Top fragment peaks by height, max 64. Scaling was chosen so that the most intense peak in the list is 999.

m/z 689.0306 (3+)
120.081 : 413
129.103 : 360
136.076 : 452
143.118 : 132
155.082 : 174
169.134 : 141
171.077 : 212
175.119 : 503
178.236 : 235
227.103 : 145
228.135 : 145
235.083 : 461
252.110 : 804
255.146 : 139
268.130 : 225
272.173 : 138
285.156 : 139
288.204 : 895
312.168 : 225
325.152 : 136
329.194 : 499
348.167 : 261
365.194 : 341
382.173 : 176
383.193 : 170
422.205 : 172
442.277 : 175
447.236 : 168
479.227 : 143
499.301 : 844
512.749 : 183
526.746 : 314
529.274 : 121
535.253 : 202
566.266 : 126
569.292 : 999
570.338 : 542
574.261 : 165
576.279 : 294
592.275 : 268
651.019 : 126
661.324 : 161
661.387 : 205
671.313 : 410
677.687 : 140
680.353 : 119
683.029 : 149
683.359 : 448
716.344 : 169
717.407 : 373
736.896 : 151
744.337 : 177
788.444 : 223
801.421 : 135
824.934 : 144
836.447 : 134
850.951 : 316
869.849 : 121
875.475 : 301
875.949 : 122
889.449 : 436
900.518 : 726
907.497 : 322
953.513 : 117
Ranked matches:
1. NHLVEIPPNLPSSLVELR with a calcium ion in place of two protons (+37.947 Da) (unlocalised): 0.90
Organism: Homo sapiens | Measured neutral mass: 2064.070 Da
Peak labels: {"y1 +R": 175.119, "y2 +L": 288.204, "y8": 900.518, "y14 2+": 801.421, "y15 2+ +V": 850.951, "y16 2+ +L": 907.497, "y17 3+ +H": 651.019, "b2 +NH": 252.110, "b3 +L": 365.194, "b6 +VE[Cation:Ca]I": 744.337, "b9 2+ +PPN": 526.746, "b15 2+": 824.934, "b16 2+ +E": 889.449, "b2-NH3": 235.083, "b3-NH3": 348.167, "b4-NH3": 447.236, "a6": 716.344, "p-H2O 3+": 683.029, "p-NH3 3+": 683.359}

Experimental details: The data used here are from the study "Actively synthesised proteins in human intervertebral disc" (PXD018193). Species: Homo sapiens. Sample details: material: nucleus pulposus; clinical group: adolescent idiopathic scoliosis (young, non-degenerated); treatment: ex vivo explant culture with heavy arginine and lysine in hypoxia (1% oxygen); time: 7 days; medium: arginine- and lysine-free alpha-MEM with 10% dialysed FBS, Arg6 and Lys4. Protease used: trypsin. The spectra come from Orbitrap Fusion Lumos, and fragmentation was by HCD.